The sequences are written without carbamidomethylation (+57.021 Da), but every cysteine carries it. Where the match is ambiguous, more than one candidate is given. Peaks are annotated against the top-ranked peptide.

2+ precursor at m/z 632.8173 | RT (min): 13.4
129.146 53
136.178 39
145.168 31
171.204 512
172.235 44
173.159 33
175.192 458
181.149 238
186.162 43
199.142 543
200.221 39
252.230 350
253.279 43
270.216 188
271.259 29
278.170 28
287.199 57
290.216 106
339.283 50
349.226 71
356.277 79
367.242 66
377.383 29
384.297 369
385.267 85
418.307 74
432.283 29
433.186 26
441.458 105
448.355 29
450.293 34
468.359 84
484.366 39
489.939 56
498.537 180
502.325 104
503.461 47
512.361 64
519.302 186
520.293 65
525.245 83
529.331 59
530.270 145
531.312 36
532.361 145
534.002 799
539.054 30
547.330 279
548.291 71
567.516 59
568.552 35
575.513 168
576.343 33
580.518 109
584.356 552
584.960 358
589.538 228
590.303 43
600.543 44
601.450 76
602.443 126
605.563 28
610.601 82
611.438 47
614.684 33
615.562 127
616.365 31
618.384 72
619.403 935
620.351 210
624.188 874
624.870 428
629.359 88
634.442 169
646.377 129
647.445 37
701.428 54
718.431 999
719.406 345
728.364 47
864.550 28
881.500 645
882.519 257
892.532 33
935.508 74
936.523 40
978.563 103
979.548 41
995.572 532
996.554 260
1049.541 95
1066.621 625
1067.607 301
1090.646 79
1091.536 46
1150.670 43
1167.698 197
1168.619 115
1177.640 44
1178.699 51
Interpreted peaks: 525.245: y9-NH3++
Sequences that fit:
1) PTANYVSNKDR, probability 60%
Neutral mass: 1263.620 Da

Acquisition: Conditions of this sample: run type: standard. Fragmentation technique: HCD. The peptides are synthetic standards.